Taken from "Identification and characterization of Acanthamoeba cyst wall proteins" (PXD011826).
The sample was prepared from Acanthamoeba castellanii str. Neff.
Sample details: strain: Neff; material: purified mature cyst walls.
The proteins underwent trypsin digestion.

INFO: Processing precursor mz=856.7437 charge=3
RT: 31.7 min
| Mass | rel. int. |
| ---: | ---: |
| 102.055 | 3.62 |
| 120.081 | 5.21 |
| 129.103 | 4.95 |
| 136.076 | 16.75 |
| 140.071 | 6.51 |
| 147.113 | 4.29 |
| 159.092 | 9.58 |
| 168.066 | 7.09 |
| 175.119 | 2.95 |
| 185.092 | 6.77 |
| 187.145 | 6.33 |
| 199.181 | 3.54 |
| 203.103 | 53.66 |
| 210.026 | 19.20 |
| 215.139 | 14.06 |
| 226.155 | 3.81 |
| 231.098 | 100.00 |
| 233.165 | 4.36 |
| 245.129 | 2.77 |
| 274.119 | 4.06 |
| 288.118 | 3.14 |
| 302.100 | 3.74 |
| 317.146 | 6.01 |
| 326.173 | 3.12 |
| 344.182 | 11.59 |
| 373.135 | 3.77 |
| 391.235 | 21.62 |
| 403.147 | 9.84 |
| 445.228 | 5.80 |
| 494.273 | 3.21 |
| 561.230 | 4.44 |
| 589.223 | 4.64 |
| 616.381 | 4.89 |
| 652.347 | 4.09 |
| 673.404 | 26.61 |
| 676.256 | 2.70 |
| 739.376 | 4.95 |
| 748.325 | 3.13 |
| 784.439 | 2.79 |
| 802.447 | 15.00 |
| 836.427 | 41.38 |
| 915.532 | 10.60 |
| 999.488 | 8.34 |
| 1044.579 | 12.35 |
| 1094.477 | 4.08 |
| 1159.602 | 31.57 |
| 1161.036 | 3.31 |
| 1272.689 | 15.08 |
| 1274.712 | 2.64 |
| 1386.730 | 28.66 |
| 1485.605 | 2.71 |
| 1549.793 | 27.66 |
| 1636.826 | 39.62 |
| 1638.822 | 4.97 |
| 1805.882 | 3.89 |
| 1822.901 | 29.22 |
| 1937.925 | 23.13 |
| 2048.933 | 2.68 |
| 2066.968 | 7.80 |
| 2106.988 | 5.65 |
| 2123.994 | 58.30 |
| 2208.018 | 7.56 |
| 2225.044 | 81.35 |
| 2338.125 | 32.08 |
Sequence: unassigned